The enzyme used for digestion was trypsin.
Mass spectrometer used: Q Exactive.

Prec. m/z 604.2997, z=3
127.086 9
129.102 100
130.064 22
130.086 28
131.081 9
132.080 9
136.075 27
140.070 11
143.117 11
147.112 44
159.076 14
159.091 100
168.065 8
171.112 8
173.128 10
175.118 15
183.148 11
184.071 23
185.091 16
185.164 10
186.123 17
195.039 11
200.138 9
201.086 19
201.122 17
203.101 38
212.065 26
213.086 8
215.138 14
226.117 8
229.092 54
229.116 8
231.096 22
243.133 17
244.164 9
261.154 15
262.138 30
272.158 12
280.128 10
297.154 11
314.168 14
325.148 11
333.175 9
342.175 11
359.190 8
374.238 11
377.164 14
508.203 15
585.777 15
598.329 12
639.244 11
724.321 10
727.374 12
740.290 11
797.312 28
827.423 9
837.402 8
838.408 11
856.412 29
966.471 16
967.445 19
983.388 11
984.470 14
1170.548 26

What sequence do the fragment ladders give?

Since the precursor at m/z 604.2997 has charge 3+, its neutral mass is 1809.877 Da.

From a start of water plus a proton (19.018), the y ions read from the C-terminal end:
y1 147.112: +128.094 = K
y2 261.154: +114.042 = N
y3 374.238: +113.084 = L/I
y5 598.329: +224.091 = tentatively H + S, order unknown
y6 727.374: +129.045 = E
y7 856.412: +129.038 = E
y8 984.470: +128.058 = Q
y9 1170.548: +186.078 = W
Whole peptide (MH+) minus the last y ion: 640.34 = an open gap

b series, reading in from the N-terminus, initial value a proton (1.007):
b2 229.092: +228.085 = tentatively M + P, or N + N, order unknown
b3 342.175: +113.083 = L/I

Between the cleavages of b 342.175 and y 1170.548, by the precursor mass: 299.17 = tentatively L/I + W, order unknown

The steps fix [228.085 Da]L[299.17 Da]WQEE[224.091 Da]LNK, where a mass stands for residues that they leave open. L stands for leucine or isoleucine, which have the same mass.

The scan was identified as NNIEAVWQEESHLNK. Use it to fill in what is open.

The gap of 228.085 is NN, calculated 228.086.
The gap of 299.17 is EAV, calculated 299.148.
The gap of 224.091 is SH, calculated 224.091.
Its calculated mass is 1809.865 Da, and the precursor gives 1809.877.

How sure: 90%
Annotated peaks:
| m/z | ion |
|---|---|
| 129.102 | y1-H2O |
| 130.086 | y1-NH3 |
| 131.081 | y2^2 |
| 147.112 | y1 |
| 159.091 | Imm-W |
| 212.065 | b2-NH3 |
| 229.092 | b2 |
| 261.154 | y2 |
| 314.168 | internal-IEA |
| 325.148 | b3-NH3 |
| 342.175 | b3 |
| 374.238 | y3 |
| 585.777 | y9^2 |
| 598.329 | y5 |
| 727.374 | y6 |
| 838.408 | y7-H2O |
| 856.412 | y7 |
| 967.445 | y8-NH3 |
| 984.470 | y8 |
| 1170.548 | y9 |
Probable second peptide in the scan: TEGKPSINWGTMMDDK/3 at m/z 603.94, with b2 231.096, y2 262.138, y3 377.164, y4 508.203, y5 639.244, y6 740.290, y7 797.312, b8 827.423, y8 983.388